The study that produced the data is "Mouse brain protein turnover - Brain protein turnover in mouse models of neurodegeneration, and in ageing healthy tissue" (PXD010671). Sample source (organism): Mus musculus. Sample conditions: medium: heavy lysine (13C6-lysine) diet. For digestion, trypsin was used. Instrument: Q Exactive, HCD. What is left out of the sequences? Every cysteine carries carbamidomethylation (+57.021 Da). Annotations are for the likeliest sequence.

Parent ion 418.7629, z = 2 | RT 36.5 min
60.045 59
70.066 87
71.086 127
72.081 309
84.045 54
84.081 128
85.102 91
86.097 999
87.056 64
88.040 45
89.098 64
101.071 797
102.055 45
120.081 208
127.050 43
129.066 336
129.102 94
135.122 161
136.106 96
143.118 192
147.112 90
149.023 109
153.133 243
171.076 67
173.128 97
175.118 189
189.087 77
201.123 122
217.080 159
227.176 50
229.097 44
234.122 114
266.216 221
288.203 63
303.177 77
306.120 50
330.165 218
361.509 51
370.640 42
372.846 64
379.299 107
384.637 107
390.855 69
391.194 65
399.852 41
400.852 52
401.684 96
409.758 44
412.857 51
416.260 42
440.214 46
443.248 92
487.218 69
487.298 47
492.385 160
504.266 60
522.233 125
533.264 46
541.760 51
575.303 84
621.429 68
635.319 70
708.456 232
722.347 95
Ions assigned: y1 +K(+6.02) = 153.133 | y2 +L = 266.216 | y3 +I = 379.299 | y4 +I = 492.385 | y5 +E = 621.429 | y6 +S = 708.456 | b2 +GA = 129.066 | y1-H2O = 135.122 | y1-NH3 = 136.106 | b5-H2O = 440.214 | a2 = 101.071 | parent-H2O²⁺ = 409.758 | int. SE-CO = 189.087 | int. SE = 217.080 | int. II = 227.176 | int. SEI = 330.165 | int. SEII = 443.248 | immonium S = 60.045 | immonium E-H2O = 84.045 | immonium L/I = 86.097 | immonium E = 102.055
Candidates, best first:
#1 GASEIILK(+6.02)	50%
#2 GASEILLK(+6.02)	50%
Measured neutral mass: 835.511 Da